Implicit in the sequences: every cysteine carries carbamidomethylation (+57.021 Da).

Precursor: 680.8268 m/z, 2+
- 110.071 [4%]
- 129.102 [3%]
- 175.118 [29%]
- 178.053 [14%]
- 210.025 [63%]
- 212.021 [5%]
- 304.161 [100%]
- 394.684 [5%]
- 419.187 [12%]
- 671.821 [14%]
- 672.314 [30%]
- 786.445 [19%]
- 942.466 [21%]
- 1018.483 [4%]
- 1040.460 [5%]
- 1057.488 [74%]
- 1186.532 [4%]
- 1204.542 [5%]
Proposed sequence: RGEGVLTGGDDER
Match probability: 90%
Other candidates: none
PTMs: none | Molecular formula: C53H89N19O23 | Calculated monoisotopic mass: 1359.6379 Da | Precursor error: +0.9 ppm | Explained intensity: 73% | Bonds covered: 5 of 12 | Protein match: Fumarate hydratase class I (RAM_13045, A0A9R0U7W5) | Taxon: Amycolatopsis mediterranei | Order not shown by the fragments: G2-E3, G4-D10
Identified fragments: {"y2": 304.161, "b11": 1057.488, "prec-NH3++": 672.314, "y1": 175.118, "b10": 942.466, "prec-H2O++": 671.821, "y3": 419.187, "b11-NH3": 1040.460, "y12": 1204.542, "b12": 1186.532, "y10": 1018.483}

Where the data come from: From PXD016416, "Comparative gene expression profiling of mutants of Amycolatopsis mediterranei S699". The sample analysed here came from Amycolatopsis mediterranei S699. Conditions of this sample: material: cells. Enzyme used for proteolysis: trypsin. Data were collected on Q Exactive.